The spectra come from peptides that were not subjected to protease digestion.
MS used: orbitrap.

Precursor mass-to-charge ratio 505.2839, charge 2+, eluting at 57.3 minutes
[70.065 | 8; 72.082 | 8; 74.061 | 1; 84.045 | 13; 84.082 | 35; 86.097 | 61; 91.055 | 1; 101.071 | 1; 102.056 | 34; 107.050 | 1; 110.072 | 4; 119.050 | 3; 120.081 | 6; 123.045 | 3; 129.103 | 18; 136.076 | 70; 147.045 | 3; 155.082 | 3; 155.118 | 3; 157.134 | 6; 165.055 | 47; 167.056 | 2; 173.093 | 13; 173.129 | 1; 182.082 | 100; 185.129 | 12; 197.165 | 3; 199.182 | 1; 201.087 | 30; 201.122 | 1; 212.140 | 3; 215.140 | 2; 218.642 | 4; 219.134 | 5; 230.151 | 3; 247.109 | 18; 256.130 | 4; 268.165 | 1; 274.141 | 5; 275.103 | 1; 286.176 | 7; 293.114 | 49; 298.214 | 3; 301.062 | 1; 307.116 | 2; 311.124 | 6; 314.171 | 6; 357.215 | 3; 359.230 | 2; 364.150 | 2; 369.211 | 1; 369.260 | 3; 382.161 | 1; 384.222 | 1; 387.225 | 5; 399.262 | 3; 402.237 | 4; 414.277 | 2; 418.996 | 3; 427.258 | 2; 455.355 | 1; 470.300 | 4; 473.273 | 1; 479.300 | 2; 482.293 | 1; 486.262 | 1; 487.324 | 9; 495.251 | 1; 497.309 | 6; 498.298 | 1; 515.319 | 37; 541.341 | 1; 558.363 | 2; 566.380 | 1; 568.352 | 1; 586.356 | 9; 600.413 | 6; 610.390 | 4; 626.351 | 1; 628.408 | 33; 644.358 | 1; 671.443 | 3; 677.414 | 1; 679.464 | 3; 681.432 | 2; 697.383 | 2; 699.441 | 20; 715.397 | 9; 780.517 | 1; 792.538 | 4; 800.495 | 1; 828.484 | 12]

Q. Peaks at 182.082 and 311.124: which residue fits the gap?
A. The residue mass of glutamate (E) is 129.043, which matches the gap of 129.042.

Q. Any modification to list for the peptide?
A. No reportable modification.

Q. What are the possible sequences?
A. KTTAIIAEY
Estimated probability: 99%
Other possibilities: -

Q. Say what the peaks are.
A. 182.082 (y1+) | 311.124 (y2+) | 382.161 (y3+) | 495.251 (y4+) | 230.151 (b2+) | 402.237 (b4+) | 515.319 (b5+) | 628.408 (b6+) | 699.441 (b7+) | 828.484 (b8+) | 293.114 (y2-H2O+) | 364.150 (y3-H2O+) | 212.140 (b2-H2O+) | 314.171 (b3-NH3+) | 384.222 (b4-H2O+) | 497.309 (b5-H2O+) | 498.298 (b5-NH3+) | 610.390 (b6-H2O+) | 681.432 (b7-H2O+) | 487.324 (a5+) | 600.413 (a6+) | 671.443 (a7+) | 800.495 (a8+) | 155.082 (TA-H2O internal) | 157.134 (AI-CO internal) | 173.093 (TA internal) | 185.129 (AI internal) | 201.087 (AE internal) | 256.130 (TTA-H2O internal) | 268.165 (TAI-H2O internal) | 274.141 (TTA internal) | 286.176 (TAI internal) | 298.214 (AII internal) | 387.225 (TTAI internal) | 399.262 (TAII internal) | 427.258 (IIAE internal) | 74.061 (immonium T) | 84.045 (immonium E-H2O) | 84.082 (immonium K-NH3) | 86.097 (immonium L/I) | 102.056 (immonium E) | 136.076 (immonium Y)

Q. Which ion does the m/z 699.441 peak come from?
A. Peak at m/z 699.441, assigned b7+: the first 7 residues (KTTAIIA), charge 1+.